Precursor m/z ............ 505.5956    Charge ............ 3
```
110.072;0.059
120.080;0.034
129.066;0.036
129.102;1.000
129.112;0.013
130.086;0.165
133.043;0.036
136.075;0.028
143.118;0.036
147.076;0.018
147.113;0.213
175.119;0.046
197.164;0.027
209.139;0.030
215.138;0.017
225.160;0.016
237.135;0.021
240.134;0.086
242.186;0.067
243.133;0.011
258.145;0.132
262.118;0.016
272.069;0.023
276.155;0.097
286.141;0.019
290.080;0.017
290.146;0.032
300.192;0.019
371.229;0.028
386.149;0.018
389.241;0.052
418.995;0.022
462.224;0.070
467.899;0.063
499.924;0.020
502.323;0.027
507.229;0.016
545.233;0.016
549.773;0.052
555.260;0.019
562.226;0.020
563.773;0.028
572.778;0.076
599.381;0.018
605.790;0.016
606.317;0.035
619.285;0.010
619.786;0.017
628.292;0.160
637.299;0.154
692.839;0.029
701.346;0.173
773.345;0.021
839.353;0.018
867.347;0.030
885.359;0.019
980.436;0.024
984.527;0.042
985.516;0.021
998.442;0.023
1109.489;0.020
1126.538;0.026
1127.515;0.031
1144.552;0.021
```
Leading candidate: LKEC[+57.0215]C[+57.0215]D[-18.0106]KPLLEK
Probability correct: 90%
Lower-ranked matches: none
PTMs: carbamidomethylation on C4, carbamidomethylation on C5 and dehydration on D6; Chemical formula: C65H111N17O20S2; Species: Bos taurus; Neutral mass: 1513.765 Da
Fragment annotation:
129.102	y1-H2O
130.086	y1-NH3
133.043	imm(C(cam))
147.113	y1
215.138	internal LE-CO
225.160	b2-NH3
242.186	b2
243.133	internal LE
258.145	y2-H2O
272.069	internal EC[+57.0215]-H2O
276.155	y2
290.080	internal EC[+57.0215]
300.192	y5++
371.229	b3
386.149	internal C[+57.0215]D[-18.0106]K
389.241	y3
467.899	y11+++
499.924	p-NH3+++
502.323	y4
507.229	b8++
555.260	b9-NH3++
563.773	b9++
572.778	y9++
599.381	y5
628.292	y10-H2O++
637.299	y10++
692.839	y11-NH3++
701.346	y11++
984.527	y8
1126.538	b9
1127.515	y9-NH3
1144.552	y9

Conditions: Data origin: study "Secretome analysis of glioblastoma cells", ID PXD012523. Organism: Homo sapiens. The study asks which proteins glioblastoma cells secrete under hypoxia in a PERK-dependent way. Conditioned serum-free media from LN308 cells were collected after 72 h under hypoxia or normoxia, with or without the PERK inhibitor GSK2606414, and analysed by label-free shotgun proteomics. Sample details: strain: LN308 glioblastoma cell line; material: conditioned medium (secretome); medium: serum-free DMEM; extract: ethanol-precipitated proteins, tryptic digest. The sample was digested using trypsin. The fragmentation method was HCD, and the measurements were made on Q Exactive.